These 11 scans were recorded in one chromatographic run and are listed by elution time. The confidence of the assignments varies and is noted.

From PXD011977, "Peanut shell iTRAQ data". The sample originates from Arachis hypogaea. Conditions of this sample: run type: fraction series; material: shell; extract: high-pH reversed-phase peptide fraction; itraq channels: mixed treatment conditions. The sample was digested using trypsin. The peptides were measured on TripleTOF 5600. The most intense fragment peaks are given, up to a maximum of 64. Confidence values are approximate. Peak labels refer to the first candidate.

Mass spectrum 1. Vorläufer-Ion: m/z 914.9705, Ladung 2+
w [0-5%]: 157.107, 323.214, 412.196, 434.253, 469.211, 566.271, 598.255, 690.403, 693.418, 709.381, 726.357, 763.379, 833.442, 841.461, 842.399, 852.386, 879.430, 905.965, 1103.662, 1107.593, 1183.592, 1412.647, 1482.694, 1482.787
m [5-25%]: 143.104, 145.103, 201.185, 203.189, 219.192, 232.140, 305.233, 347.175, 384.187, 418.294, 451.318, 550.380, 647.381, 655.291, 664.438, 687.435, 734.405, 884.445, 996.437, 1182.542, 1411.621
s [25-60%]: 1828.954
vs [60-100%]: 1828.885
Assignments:
- y2, 232.140
- y8, 852.386
- y10, 996.437
- y12, 1182.542
- y14, 1411.621
- b1, 418.294
- b4, 734.405
- precursor-H2O(2+), 905.965
Proposed sequence: [iTRAQ8plex]-LNDSVSGYGGIDDGR [80%]

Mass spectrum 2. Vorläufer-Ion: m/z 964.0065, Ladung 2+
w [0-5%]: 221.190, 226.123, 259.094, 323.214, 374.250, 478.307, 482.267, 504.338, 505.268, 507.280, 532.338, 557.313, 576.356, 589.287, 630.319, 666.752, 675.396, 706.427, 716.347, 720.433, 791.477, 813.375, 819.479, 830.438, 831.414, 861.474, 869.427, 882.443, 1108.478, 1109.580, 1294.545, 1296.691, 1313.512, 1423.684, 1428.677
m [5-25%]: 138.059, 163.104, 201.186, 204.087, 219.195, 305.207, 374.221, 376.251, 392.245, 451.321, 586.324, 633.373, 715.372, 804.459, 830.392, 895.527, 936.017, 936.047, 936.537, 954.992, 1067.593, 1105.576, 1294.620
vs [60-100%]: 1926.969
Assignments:
- y5, 586.324
- y6, 715.372
- y7, 830.392
- y9, 1108.478
- b1, 392.245
- b3, 633.373
- b4, 720.433
- b5, 819.479
- b10, 1428.677
- y4-NH3, 482.267
- y7-NH3, 813.375
- precursor-H2O(2+), 954.992
- precursor, 1926.969
Proposed sequence: [iTRAQ8plex]-SLQSVYDDESPQVR [90%]
Monoisotopic mass: 1925.9637 Da; Error: +18.0 ppm; Intensity explained: 41%

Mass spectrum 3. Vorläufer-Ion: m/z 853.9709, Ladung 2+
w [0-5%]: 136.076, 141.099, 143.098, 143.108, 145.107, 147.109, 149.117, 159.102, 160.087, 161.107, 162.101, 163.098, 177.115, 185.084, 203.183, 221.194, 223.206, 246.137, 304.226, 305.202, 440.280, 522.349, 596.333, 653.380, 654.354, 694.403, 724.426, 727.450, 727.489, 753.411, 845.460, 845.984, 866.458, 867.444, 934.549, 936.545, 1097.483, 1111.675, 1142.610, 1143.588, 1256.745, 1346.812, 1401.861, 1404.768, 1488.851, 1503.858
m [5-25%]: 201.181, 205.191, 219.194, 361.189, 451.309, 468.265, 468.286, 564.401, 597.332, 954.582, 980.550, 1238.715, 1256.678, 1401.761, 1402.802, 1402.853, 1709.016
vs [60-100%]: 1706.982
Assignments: -
Proposed sequence: unidentified

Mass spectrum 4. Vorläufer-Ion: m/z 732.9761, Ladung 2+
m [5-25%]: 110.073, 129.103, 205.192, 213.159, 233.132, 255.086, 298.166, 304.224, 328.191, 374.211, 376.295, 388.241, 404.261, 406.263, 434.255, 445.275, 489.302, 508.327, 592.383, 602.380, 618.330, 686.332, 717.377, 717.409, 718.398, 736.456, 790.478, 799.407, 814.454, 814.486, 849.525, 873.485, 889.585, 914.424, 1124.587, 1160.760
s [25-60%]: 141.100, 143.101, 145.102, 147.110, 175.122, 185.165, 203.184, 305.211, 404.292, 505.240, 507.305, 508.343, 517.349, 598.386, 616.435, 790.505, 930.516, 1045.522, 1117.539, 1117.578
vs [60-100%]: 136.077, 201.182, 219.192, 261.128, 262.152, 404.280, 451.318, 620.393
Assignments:
- y1, 451.318
- y2, 508.343
- y4, 736.456
- y5, 849.525
- b1, 404.280
- b3, 616.435
- intact tag, 305.211
Proposed sequence: [iTRAQ8plex]-VIVLLDGK[iTRAQ8plex] [45%]

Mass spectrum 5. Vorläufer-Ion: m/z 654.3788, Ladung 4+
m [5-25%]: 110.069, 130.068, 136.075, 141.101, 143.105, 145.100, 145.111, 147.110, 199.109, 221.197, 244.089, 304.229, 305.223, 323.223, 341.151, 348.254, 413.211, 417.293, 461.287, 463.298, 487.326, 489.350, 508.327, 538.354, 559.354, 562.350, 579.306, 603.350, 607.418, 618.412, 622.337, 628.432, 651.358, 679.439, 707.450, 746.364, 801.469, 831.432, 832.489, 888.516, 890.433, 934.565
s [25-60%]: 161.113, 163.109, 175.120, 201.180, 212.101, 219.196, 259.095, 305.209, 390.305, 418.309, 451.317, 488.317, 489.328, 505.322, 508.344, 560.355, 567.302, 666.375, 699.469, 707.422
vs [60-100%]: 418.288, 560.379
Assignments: -
Proposed sequence: no peptide assigned

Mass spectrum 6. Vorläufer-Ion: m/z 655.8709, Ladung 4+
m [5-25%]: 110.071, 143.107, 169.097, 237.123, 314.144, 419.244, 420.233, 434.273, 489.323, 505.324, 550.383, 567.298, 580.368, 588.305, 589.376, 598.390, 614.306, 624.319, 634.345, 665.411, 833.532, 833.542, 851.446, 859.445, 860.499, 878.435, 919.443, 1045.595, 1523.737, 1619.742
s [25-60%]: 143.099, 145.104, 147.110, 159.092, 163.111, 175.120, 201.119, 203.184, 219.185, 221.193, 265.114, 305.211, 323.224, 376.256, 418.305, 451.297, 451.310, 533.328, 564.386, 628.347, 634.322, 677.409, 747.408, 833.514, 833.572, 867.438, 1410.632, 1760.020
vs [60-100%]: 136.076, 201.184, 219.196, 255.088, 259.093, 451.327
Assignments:
- y1, 451.310
- y2, 580.368
- y3, 677.409
- y6(2+), 665.411
- b1, 376.256
- b3, 634.345
- b4, 747.408
- b5, 860.499
- b7, 1045.595
- immonium Y, 136.076
Proposed sequence: [iTRAQ8plex]-AEELLGQFVGK[iTRAQ8plex]YPEK[iTRAQ8plex] [95%]
Monoisotopic mass: 2619.5040 Da; Error: -18.9 ppm; Intensity explained: 17%; From protein: Signal recognition particle subunit SRP72 (Ahy_A03g010195, A0A445DLY7)

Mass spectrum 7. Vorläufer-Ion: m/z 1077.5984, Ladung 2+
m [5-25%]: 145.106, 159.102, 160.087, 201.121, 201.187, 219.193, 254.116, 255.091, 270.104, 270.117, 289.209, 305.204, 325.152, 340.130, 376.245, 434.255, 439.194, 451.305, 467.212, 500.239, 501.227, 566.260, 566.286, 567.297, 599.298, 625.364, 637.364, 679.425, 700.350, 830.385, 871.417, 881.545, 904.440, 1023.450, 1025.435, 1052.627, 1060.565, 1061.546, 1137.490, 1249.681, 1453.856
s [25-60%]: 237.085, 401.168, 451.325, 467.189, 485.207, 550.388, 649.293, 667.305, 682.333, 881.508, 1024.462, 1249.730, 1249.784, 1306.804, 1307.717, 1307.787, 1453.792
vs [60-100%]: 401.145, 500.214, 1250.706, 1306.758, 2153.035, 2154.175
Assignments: -
Proposed sequence: unidentified

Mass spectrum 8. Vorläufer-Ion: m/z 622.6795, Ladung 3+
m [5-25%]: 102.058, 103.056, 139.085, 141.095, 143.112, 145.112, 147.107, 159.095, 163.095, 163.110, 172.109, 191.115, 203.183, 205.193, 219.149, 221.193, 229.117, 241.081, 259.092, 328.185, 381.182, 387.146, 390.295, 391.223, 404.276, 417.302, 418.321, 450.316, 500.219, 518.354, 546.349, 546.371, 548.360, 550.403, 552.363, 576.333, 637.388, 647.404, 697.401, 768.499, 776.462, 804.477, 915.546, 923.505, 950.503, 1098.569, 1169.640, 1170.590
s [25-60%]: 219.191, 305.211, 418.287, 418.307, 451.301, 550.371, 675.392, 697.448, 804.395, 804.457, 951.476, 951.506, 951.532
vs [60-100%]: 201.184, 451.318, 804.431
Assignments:
- y1, 451.318
- y2, 550.371
- y3, 697.448
- y4, 768.499
- y5, 915.546
- b1, 418.287
- b2, 546.349
- b3, 675.392
- b4, 804.431
- b5, 951.506
- b6, 1098.569
- a1, 390.295
- a2, 518.354
- a3, 647.404
- a5, 923.505
- int(QEE), 387.146
- intact tag, 305.211
Proposed sequence: [iTRAQ8plex]-IQEEFFAFVK[iTRAQ8plex] [98%]
Monoisotopic mass: 1865.0548 Da; Error: -20.4 ppm; Intensity explained: 39%

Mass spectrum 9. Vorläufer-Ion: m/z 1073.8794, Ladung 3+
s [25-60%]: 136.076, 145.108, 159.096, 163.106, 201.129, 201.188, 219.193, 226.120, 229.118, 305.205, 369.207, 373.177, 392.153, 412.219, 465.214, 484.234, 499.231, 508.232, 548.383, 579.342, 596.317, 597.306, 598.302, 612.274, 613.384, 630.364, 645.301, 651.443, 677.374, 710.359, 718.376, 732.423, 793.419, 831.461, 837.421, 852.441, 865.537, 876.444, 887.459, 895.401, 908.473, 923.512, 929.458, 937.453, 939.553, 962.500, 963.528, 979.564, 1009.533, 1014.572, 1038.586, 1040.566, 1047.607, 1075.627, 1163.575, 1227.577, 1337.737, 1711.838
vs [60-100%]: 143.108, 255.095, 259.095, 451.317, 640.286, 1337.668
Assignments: -
Proposed sequence: no confident match

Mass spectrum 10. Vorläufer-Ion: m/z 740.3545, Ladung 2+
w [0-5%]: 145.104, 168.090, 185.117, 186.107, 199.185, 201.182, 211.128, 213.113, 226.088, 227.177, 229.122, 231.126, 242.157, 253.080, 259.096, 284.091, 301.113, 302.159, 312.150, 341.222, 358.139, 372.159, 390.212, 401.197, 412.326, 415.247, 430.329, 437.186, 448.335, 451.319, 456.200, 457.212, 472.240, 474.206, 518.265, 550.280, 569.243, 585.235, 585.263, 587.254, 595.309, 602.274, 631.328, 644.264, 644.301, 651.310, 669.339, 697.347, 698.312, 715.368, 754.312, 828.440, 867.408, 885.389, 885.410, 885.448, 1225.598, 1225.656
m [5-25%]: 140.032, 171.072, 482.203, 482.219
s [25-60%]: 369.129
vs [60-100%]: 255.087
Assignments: -
Proposed sequence: unknown

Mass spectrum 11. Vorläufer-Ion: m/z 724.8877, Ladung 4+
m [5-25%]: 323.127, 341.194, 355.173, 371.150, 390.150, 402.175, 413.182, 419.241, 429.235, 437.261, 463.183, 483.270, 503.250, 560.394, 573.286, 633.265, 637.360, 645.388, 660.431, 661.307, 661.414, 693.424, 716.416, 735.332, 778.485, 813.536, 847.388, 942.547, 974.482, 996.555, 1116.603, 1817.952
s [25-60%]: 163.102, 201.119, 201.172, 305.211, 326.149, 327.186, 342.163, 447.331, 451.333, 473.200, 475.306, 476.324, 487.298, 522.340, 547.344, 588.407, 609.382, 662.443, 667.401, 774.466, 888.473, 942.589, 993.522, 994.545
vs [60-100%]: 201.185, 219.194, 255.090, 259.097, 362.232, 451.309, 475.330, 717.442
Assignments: -
Proposed sequence: not identified